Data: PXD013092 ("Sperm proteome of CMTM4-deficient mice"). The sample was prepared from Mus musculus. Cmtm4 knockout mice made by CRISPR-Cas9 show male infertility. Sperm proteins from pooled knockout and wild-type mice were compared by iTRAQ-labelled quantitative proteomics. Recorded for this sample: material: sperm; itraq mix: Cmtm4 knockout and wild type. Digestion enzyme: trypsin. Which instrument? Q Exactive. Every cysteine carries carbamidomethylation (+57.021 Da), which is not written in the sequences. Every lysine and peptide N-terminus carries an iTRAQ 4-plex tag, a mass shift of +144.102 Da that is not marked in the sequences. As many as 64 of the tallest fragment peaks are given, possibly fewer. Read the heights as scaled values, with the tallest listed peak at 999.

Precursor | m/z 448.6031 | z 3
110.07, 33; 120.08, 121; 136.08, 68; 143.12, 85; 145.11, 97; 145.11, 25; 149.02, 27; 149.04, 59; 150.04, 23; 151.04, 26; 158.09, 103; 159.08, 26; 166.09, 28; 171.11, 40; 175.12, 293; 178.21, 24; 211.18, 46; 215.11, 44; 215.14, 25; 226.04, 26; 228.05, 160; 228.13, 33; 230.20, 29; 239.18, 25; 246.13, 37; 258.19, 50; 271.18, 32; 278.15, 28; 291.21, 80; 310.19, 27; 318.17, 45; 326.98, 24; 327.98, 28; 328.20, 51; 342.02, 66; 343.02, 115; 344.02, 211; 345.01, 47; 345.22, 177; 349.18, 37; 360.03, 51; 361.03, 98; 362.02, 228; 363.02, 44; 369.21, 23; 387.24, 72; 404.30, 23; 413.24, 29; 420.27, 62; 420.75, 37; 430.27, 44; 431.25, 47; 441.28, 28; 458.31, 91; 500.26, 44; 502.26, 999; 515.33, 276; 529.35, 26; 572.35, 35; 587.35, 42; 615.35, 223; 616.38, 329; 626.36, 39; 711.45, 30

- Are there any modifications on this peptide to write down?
  No, there is none to report.

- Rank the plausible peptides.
  LEDILTGLGLR (confidence 0.99)

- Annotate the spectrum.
  175.12 is y1+ | 345.22 is y3+ | 458.31 is y4+ | 515.33 is y5+ | 616.38 is y6+ | 258.19 is b1+ | 387.24 is b2+ | 502.26 is b3+ | 615.35 is b4+ | 158.09 is y1-NH3+ | 271.18 is y2-NH3+ | 328.20 is y3-NH3+ | 441.28 is y4-NH3+ | 711.45 is y7-H2O+ | 230.20 is a1+ | 587.35 is a4+ | 143.12 is int. GL-CO | 159.08 is int. TG | 171.11 is int. GL | 215.14 is int. LT | 228.13 is int. GLG | 145.11 is whole tag

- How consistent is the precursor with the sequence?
  theoretical_mz=448.6053; error=-5.0 ppm.

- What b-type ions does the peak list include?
  b1, b2, b3 and b4.